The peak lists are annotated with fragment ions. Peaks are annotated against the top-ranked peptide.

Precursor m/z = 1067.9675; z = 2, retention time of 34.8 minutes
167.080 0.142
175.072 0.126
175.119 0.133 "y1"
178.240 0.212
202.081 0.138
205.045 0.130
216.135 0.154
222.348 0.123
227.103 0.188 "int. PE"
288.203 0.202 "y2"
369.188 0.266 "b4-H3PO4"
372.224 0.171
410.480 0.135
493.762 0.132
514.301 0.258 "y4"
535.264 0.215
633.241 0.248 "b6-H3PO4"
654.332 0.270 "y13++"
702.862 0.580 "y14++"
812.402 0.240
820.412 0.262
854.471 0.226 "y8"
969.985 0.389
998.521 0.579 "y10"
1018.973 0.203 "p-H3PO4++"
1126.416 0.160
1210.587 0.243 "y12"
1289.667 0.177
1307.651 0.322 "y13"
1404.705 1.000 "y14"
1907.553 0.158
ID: GNKS[+79.9663]PS[+79.9663]PPPDGSPAATPEIR (prob. 0.90)
Mods: phosphorylation on S4 and phosphorylation on S6
Chemical formula: C84H137N25O36P2
Calculated mass: 2133.9133 Da
Intensity explained: 61%
Bond coverage: 8 of 19
Protein's organism: Mus musculus
Observed mass: 2133.920 Da

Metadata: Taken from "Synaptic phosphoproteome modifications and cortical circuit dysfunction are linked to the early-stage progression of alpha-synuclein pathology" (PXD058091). The analysed material came from Mus musculus. Experimental condition: strain: C57; material: sensorimotor cortex homogenate; treatment: monomeric alpha-synuclein (control); time: 3 months post-injection; extract: phosphopeptide enrichment (PolyMAC). Proteins were proteolysed with trypsin. Acquisition: HCD on Orbitrap Fusion Lumos.